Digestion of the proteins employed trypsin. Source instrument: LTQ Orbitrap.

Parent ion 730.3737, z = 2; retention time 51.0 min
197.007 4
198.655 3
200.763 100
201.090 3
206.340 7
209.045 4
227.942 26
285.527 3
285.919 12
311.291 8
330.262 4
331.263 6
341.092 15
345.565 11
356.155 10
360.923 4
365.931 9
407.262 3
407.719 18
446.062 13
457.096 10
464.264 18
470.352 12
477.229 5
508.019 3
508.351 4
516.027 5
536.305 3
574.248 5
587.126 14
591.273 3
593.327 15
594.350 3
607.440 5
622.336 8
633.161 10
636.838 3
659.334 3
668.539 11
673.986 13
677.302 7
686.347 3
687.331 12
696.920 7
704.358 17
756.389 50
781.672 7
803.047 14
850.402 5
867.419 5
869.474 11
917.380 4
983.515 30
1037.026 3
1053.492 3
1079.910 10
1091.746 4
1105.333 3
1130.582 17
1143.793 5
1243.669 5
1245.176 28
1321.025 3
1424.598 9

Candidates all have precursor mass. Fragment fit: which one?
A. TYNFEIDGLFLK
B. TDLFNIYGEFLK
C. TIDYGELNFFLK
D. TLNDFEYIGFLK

Which one? B, TDLFNIYGEFLK. The counts of b and y ions that match are 2 for A, 14 for B, 3 for C and 4 for D.

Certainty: near certain
Annotation: 407.262 (y3) | 477.229 (b4) | 536.305 (y4) | 574.248 (b5-NH3) | 591.273 (b5) | 593.327 (y5) | 622.336 (y10²⁺) | 686.347 (b6-H2O) | 687.331 (b6-NH3) | 704.358 (b6) | 756.389 (y6) | 850.402 (b7-NH3) | 867.419 (b7) | 869.474 (y7) | 983.515 (y8) | 1053.492 (b9) | 1130.582 (y9) | 1243.669 (y10)